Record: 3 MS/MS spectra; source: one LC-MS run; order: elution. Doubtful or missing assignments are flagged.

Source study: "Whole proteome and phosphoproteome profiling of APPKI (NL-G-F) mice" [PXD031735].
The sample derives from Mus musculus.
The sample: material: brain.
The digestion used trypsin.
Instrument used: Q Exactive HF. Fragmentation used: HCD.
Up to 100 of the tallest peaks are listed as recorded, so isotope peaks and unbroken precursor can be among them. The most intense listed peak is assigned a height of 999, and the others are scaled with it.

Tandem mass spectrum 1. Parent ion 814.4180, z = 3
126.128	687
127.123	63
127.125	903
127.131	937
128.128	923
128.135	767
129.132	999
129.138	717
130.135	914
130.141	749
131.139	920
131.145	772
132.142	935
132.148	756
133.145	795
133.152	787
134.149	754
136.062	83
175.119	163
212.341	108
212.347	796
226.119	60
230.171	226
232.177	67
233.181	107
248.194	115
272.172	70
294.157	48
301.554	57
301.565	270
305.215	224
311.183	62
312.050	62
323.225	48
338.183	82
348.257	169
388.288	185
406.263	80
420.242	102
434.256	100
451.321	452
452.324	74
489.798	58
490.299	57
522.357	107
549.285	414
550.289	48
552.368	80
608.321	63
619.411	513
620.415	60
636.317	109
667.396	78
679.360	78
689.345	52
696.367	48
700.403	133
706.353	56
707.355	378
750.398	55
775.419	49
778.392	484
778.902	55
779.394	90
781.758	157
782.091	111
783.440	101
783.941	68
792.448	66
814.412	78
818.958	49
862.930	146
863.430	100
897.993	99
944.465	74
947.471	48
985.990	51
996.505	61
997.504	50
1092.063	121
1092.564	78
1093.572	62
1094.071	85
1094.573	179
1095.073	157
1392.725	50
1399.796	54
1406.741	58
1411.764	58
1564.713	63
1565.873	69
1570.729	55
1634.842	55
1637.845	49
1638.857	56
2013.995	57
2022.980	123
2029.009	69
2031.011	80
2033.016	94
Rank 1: (+304.21)-EN(+0.98)S(+79.97)AAPSPGRPQSASPAK(+304.21), probability 0.80 / none of these, probability 0.20
Matched peaks: y1 451.321 | y2 522.357 | y3 619.411 | y11 1399.796 | y11 2+ 700.403 | y13 2+ 792.448 | b1 434.256 | b2 549.285 | y13-H2O 1565.873 | y13-H2O 2+ 783.440 | y14-H2O 2+ 818.958 | y16-H3PO4 2+ 897.993 | b4-H3PO4 689.345 | b7-H3PO4 944.465 | b15-H3PO4 2+ 862.930 | a1 406.263 | prec-H3PO4 3+ 781.758 | prec 3+ 814.412 | int(PGR) 311.183 | tag ion 305.215 | reporter 126.128 | reporter 127.123 | reporter 127.125 | reporter 127.131 | reporter 128.128 | reporter 128.135 | reporter 129.132 | reporter 129.138 | reporter 130.135 | reporter 130.141 | reporter 131.139 | reporter 131.145 | reporter 132.142 | reporter 132.148 | reporter 133.145 | reporter 133.152 | reporter 134.149 | y1 isotope 452.324 | b2 isotope 550.289 | y3 isotope 620.415 | prec-H3PO4 3+ isotope 782.091 | y13-H2O 2+ isotope 783.941 | b15-H3PO4 2+ isotope 863.430

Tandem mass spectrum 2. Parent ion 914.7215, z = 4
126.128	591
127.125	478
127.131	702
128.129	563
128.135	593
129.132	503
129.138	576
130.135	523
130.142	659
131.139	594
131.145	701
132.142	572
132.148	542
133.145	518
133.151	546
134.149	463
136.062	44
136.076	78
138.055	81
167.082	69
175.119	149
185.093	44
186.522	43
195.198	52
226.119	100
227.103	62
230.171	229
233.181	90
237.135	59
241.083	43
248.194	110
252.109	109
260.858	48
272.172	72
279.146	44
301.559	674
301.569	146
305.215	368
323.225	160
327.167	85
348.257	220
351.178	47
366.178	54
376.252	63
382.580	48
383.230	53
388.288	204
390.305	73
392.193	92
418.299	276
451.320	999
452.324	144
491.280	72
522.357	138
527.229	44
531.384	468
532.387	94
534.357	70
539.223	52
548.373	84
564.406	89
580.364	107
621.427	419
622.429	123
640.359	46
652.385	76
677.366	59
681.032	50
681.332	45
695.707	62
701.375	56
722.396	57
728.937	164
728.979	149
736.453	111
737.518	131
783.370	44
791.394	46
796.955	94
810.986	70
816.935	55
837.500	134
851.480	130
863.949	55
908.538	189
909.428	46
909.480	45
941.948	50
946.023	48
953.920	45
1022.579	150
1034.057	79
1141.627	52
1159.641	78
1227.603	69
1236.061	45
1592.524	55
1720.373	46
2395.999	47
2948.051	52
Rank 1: (+304.21)-K(+304.21)SSSS(+79.97)VHLM(+15.99)EPQT(+79.97)TVVHNATDGIK(+304.21) as its M+1 isotope, probability 0.20 / (+304.21)-K(+304.21)SSSS(+79.97)VHLM(+15.99)EPQTT(+79.97)VVHNATDGIK(+304.21) as its M+1 isotope, probability 0.15 / (+304.21)-K(+304.21)SSS(+79.97)SVHLM(+15.99)EPQT(+79.97)TVVHNATDGIK(+304.21) as its M+1 isotope, probability 0.10 / (+304.21)-K(+304.21)SS(+79.97)SSVHLM(+15.99)EPQT(+79.97)TVVHNATDGIK(+304.21) as its M+1 isotope, probability 0.10 / none of these, probability 0.45
Too few site-determining ions to place the modification firmly.
Matched peaks under the best match: y1 451.320 | y2 564.406 | y3 621.427 | y4 736.453 | y5 837.500 | y6 908.538 | y7 1022.579 | y8 1159.641 | b1 737.518 | b7 2+ 701.375 | y8-H2O 1141.627 | b7-H3PO4 2+ 652.385 | int(VHN) 351.178 | int(HLM(+15.99)E) 527.229 | tag ion 305.215 | reporter 126.128 | reporter 127.125 | reporter 127.131 | reporter 128.129 | reporter 128.135 | reporter 129.132 | reporter 129.138 | reporter 130.135 | reporter 130.142 | reporter 131.139 | reporter 131.145 | reporter 132.142 | reporter 132.148 | reporter 133.145 | reporter 133.151 | reporter 134.149 | y1 isotope 452.324 | y3 isotope 622.429

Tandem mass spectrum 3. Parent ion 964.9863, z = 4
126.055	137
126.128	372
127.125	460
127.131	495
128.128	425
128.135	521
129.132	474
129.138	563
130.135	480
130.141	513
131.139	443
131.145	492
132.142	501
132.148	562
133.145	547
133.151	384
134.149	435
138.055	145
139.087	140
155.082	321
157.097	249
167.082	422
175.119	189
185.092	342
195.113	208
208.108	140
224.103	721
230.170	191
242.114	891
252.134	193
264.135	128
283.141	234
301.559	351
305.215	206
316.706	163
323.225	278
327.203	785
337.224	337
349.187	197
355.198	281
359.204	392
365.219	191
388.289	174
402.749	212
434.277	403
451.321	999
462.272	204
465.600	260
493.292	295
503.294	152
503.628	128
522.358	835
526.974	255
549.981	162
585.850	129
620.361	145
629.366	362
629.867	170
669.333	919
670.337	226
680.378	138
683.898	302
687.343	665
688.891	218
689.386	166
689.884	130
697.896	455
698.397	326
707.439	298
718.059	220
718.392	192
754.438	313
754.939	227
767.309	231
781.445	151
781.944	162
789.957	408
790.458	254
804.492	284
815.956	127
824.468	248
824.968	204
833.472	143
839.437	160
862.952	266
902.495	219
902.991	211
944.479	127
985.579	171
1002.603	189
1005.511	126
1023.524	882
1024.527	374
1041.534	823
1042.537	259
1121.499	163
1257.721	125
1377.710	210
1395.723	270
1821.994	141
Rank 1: (+304.21)-RLNNLSPASHLASSS(+79.97)PPPGLPSGLPSGLPSGS(+79.97)PSR as its M+1 isotope, probability 0.60 / (+304.21)-RLNNLSPASHLASS(+79.97)SPPPGLPSGLPSGLPSGS(+79.97)PSR as its M+1 isotope, probability 0.10 / (+304.21)-RLNNLSPASHLAS(+79.97)SSPPPGLPSGLPSGLPSGS(+79.97)PSR as its M+1 isotope, probability 0.10 / (+304.21)-RLNNLSPASHLASSS(+79.97)PPPGLPSGLPSGLPS(+79.97)GSPSR as its M+1 isotope, probability 0.05 / none of these, probability 0.15
Too few site-determining ions to place the modification firmly.
Matched peaks under the best match: y1 175.119 | y3 359.204 | y7 767.309 | y11 1121.499 | b6 1002.603 | b8 2+ 585.850 | b9 1257.721 | b9 2+ 629.366 | b10 2+ 697.896 | b10 3+ 465.600 | b11 2+ 754.438 | b11 3+ 503.294 | b12 2+ 789.957 | b12 3+ 526.974 | b13 2+ 833.472 | y7-H3PO4 669.333 | y9-H3PO4 839.437 | y11-H3PO4 1023.524 | y15-H3PO4 1377.710 | b6-NH3 985.579 | b6-NH3 2+ 493.292 | b9-H2O 2+ 620.361 | b10-H2O 2+ 688.891 | b12-NH3 2+ 781.445 | b13-H2O 2+ 824.468 | b15-H3PO4 1821.994 | int(PSG-H2O) 224.103 | int(PSG) 242.114 | int(PPG) 252.134 | int(PPPG) 349.187 | int(GLPS) 355.198 | int(PPGL) 365.219 | int(PPPGL) 462.272 | tag ion 305.215 | reporter 126.128 | reporter 127.125 | reporter 127.131 | reporter 128.128 | reporter 128.135 | reporter 129.132 | reporter 129.138 | reporter 130.135 | reporter 130.141 | reporter 131.139 | reporter 131.145 | reporter 132.142 | reporter 132.148 | reporter 133.145 | reporter 133.151 | reporter 134.149 | b11 3+ isotope 503.628 | b9 2+ isotope 629.867 | y7-H3PO4 isotope 670.337 | b10 2+ isotope 698.397 | b11 2+ isotope 754.939 | b12-NH3 2+ isotope 781.944 | b12 2+ isotope 790.458 | b13-H2O 2+ isotope 824.968 | y11-H3PO4 isotope 1024.527